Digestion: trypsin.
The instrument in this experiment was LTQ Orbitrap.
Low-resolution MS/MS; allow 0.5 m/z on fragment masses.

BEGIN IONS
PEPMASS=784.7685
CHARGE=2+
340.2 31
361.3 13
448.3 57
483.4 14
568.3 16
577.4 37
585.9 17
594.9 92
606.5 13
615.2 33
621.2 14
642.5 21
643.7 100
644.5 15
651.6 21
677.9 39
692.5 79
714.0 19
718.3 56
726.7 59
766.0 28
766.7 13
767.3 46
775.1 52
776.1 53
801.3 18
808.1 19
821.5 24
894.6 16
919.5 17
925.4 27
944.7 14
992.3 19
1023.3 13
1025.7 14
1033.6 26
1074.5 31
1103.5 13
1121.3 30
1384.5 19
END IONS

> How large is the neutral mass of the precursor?
The calculation (m/z − 1.00728) × 2 returns 1567.522 Da.

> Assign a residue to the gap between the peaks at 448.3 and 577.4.
Observed 129.1, residue mass 129.0, matched to glutamate (E).

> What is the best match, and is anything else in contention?
ALGGS[Phospho]S[Phospho]DEDESWR
Estimated confidence: firm, 99%
Not ruled out: nothing close

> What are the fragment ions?
643.7 y11-H3PO4++, 692.5 y5 or y11++, 448.3 y3, 776.1 precursor-H2O++, 577.4 y4, 615.2 b6-H2O or y10-H3PO4++, 1121.3 b10, 821.5 y6, 1384.5 y11, 992.3 b9, 919.5 y7-NH3, 361.3 y2, 1103.5 y8, 1023.3 b10-H3PO4

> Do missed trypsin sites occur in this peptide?
There are none.

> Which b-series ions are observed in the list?
b9 and b10.

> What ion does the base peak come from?
What appears at m/z 643.7 is y11-H3PO4++, namely the last 11 residues (GGSSDEDESWR), charge 2+ after loss of phosphoric acid.